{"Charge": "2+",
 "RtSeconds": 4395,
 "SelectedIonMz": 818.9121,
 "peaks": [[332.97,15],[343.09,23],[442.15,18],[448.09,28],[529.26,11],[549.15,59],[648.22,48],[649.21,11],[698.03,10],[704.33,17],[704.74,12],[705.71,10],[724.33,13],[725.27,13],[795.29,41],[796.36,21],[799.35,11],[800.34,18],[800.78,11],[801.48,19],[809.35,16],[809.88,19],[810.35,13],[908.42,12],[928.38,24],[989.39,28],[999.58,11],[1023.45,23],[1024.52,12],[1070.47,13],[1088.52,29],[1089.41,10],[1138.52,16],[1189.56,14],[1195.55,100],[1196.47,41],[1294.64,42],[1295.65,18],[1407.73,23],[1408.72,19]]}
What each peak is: 332.97 y3 | 448.09 y4 | 549.15 y5 | 648.22 y6 | 795.29 y7 | 908.42 y8 | 1023.45 y9 | 1138.52 y10 | 1195.55 y11 | 1294.64 y12 | 1407.73 y13 | 704.33 y13 2+ | 343.09 b3 | 442.15 b4 | 989.39 b9 | 1088.52 b10 | 1189.56 b11 | 1070.47 b10-H2O | 809.88 p-H2O 2+ | 649.21 y6 M+1 | 796.36 y7 M+1 | 1024.52 y9 M+1 | 1089.41 b10 M+1 | 1196.47 y11 M+1 | 1295.65 y12 M+1 | 1408.72 y13 M+1
Best hit: TQLVGDDLFVTN[+0.9840]SAR
Conf.: probable, 95%
Modified residues: deamidation on N12
Formula: C70H113N19O26
Error: -0.5 ppm
Matched intensity: 79%
Cleavages seen: 11 of 14
Order not shown by the fragments: T1-Q2, S13-R15

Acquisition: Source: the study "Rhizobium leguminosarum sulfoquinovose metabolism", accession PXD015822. The sample was prepared from Rhizobium cf. leguminosarum. Conditions of this sample: material: whole cell lysate; treatment: sulfoquinovose. Protease for the digest: trypsin. The mass spectrometer used was LTQ Orbitrap Elite, with CID as the fragmentation method. Low-resolution MS/MS; allow 0.5 m/z on fragment masses.